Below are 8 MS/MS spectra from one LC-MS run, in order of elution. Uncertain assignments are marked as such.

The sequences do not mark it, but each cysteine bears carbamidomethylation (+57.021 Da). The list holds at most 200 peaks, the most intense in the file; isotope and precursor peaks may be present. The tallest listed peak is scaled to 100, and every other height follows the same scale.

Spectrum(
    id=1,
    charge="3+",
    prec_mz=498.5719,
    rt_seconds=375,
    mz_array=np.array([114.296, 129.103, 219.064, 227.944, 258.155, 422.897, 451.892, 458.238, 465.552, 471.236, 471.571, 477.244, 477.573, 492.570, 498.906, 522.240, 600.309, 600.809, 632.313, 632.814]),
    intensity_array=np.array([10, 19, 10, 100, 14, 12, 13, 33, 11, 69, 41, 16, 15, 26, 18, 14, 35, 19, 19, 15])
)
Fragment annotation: none
Suggested sequence: unidentified

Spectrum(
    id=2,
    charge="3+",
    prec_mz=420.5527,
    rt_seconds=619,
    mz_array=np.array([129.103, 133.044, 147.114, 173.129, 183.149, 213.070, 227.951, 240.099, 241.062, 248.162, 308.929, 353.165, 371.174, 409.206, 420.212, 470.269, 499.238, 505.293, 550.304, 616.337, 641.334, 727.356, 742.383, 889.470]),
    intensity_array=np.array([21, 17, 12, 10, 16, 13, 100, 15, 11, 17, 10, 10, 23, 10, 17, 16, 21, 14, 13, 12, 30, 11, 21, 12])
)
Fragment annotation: y1-H2O+ 129.10 | a1+ 133.04 | y1+ 147.11 | y2+ 248.16 | b3-H2O+ 353.17 | b3+ 371.17 | b4+ 499.24 | y4+ 505.29 | y9++ 550.30 | y5-NH3+ 616.34 | y7+ 889.47
Suggested sequence: CPLQQQEKTK 95%

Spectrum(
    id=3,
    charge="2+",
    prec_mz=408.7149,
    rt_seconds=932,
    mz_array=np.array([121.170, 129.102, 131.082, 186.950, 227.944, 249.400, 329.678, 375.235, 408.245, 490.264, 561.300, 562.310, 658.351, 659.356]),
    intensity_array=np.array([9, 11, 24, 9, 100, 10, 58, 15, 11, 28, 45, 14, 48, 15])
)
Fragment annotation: a2+ 131.08 | y6++ 329.68 | y3+ 375.24 | y4+ 490.26 | y5+ 561.30 | y6+ 658.35 | y6+ M+1 659.36
Suggested sequence: SAPADLSR 95%

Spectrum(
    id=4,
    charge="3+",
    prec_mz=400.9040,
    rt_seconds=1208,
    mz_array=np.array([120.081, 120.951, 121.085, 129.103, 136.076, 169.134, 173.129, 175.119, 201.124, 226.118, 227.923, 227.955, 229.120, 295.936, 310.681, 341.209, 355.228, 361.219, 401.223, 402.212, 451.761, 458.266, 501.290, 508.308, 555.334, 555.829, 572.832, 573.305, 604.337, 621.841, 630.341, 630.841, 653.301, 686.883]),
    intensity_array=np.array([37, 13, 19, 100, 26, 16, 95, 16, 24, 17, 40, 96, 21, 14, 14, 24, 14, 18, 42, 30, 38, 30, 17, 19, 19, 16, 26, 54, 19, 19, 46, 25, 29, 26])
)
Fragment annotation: none
Suggested sequence: unknown

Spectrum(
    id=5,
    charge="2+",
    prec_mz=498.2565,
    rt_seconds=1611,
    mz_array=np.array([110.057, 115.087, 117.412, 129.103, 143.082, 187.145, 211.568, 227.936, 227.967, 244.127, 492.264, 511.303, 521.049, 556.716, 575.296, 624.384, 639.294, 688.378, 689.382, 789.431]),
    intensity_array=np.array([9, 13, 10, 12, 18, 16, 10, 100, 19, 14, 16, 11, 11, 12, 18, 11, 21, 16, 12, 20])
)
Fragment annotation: a2+ 115.09 | b2+ 143.08 | b3+ 244.13 | y4+ 492.26 | y5-CH4SO+ 575.30 | y5+ 639.29 | y6-CH4SO+ 688.38 | y6-CH4SO+ M+1 689.38 | y7-CH4SO+ 789.43
Suggested sequence: AATLM(+15.99)M(+15.99)LGR 70%

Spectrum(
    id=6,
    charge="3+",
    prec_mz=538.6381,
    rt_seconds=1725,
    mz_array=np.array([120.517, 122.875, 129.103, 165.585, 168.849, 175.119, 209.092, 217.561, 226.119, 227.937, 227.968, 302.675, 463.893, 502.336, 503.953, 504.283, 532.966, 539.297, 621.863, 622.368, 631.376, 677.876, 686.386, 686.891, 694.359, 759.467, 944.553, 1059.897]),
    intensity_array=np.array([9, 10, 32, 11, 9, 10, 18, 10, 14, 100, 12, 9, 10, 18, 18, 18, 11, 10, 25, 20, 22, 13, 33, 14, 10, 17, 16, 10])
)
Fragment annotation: y1+ 175.12 | b2-NH3+ 226.12 | y4+ 502.34 | prec-NH3+++ 532.97 | y11++ 621.86 | y11++ M+1 622.37 | y5+ 631.38 | y12-NH3++ 677.88 | y12++ 686.39 | y12++ M+1 686.89 | y6+ 759.47 | y8+ 944.55
Suggested sequence: NKEGLQNAKEILTR 99%

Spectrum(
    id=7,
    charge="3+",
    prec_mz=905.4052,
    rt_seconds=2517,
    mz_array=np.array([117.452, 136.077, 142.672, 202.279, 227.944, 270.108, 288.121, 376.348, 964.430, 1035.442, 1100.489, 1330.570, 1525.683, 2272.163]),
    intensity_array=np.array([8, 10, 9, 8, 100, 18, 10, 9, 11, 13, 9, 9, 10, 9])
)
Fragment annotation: imm(Y) 136.08 | b3-H2O+ 270.11 | b3+ 288.12 | y7+ 964.43 | y8+ 1035.44 | y12+ 1525.68
Suggested sequence: ASEIGYEDPINPTYEATNTM(+15.99)YYR 60%

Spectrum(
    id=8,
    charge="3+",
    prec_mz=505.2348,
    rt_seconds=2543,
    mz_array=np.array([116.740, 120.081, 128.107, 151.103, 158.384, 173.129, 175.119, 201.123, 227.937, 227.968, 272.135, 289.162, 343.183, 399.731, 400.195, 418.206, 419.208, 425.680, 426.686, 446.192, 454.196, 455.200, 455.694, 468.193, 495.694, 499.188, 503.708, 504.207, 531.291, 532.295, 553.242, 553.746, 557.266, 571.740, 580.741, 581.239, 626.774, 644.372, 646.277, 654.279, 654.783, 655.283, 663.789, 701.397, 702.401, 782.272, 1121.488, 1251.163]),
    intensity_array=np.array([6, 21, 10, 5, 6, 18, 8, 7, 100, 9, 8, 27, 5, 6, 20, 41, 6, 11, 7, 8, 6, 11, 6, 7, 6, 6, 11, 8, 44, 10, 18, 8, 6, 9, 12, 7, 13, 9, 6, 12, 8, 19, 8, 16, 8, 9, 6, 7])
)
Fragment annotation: none
Suggested sequence: no reliable match

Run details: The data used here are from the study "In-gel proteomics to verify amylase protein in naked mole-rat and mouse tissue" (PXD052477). Organisms in this study: Mus musculus and Heterocephalus glaber. Proteolysis: trypsin. MS instrument: Orbitrap Exploris 480 | fragmentation: HCD.